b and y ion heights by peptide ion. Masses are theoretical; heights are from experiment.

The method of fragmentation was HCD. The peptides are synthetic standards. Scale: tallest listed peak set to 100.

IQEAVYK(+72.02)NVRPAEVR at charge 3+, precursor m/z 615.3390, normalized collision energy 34
175.119 -> 20 y1
242.150 -> 19 b2
274.187 -> 32 y2
364.214 -> 1 y6^2
371.193 -> 4 b3
403.230 -> 1 y3
442.230 -> 2 b4
470.770 -> 4 y8^2
570.828 -> 10 y9^2
571.320 -> 10 y5
652.359 -> 34 y10^2
701.894 -> 17 y11^2
737.412 -> 39 y12^2
801.934 -> 100 y13^2
865.963 -> 21 y14^2

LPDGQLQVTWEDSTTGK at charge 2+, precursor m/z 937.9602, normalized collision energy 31
147.113 -> 25 y1
204.134 -> 43 y2
211.144 -> 17 b2
305.182 -> 32 y3
326.171 -> 17 b3
383.193 -> 26 b4
406.230 -> 15 y4
493.262 -> 50 y5
511.251 -> 46 b5
608.289 -> 52 y6
624.335 -> 24 b6
626.296 -> 3 y11^2
737.331 -> 27 y7
752.394 -> 23 b7
775.378 -> 2 y14^2
851.462 -> 21 b8
881.418 -> 43 y16^2
923.411 -> 43 y8
952.510 -> 7 b9
1024.458 -> 100 y9
1123.527 -> 40 y10
1138.589 -> 2 b10
1251.585 -> 34 y11
1267.632 -> 8 b11
1364.669 -> 44 y12
1382.659 -> 7 b12
1492.728 -> 2 y13
1549.749 -> 9 y14
1664.776 -> 12 y15
1761.829 -> 1 y16

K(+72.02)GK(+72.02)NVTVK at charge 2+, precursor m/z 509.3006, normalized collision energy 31
147.113 -> 100 y1
246.181 -> 40 y2
258.145 -> 18 b2
286.656 -> 1 b4^2
336.190 -> 1 b5^2
347.229 -> 47 y3
380.732 -> 1 y6^2
386.714 -> 8 b6^2
409.243 -> 1 y7^2
446.297 -> 12 y4
458.261 -> 35 b3
560.340 -> 33 y5
572.304 -> 21 b4
671.372 -> 28 b5
760.456 -> 31 y6
772.420 -> 12 b6
817.478 -> 100 y7
871.488 -> 5 b7

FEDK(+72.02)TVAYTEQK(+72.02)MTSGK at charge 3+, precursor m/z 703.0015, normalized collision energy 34
147.113 -> 71 y1
204.134 -> 48 y2
277.118 -> 37 b2
291.166 -> 89 y3
362.189 -> 10 y6^2
392.145 -> 17 b3
392.214 -> 89 y4
426.218 -> 10 y7^2
523.254 -> 100 y5
541.263 -> 10 y9^2
592.261 -> 29 b4
693.309 -> 33 b5
723.371 -> 87 y6
792.377 -> 21 b6
851.429 -> 67 y7
863.415 -> 27 b7
980.464 -> 66 y16^2
980.472 -> 66 y8
1081.519 -> 69 y9
1244.583 -> 27 y10
1315.620 -> 17 y11

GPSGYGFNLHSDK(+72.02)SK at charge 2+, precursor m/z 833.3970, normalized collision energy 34
147.113 -> 15 y1
155.081 -> 41 b2
234.145 -> 35 y2
242.114 -> 20 b3
299.135 -> 22 b4
434.261 -> 28 y3
462.198 -> 15 b5
549.288 -> 17 y4
574.291 -> 4 y9^2
602.801 -> 8 y10^2
636.320 -> 76 y5
684.333 -> 14 y11^2
712.844 -> 17 y12^2
756.360 -> 10 y13^2
773.379 -> 82 y6
804.886 -> 10 y14^2
886.463 -> 29 y7
893.415 -> 5 b9
1000.506 -> 41 y8
1030.474 -> 19 b10
1147.574 -> 24 y9
1204.596 -> 100 y10
1232.533 -> 12 b12
1367.659 -> 23 y11
1424.680 -> 25 y12
1432.649 -> 8 b13
1511.713 -> 40 y13
1519.681 -> 5 b14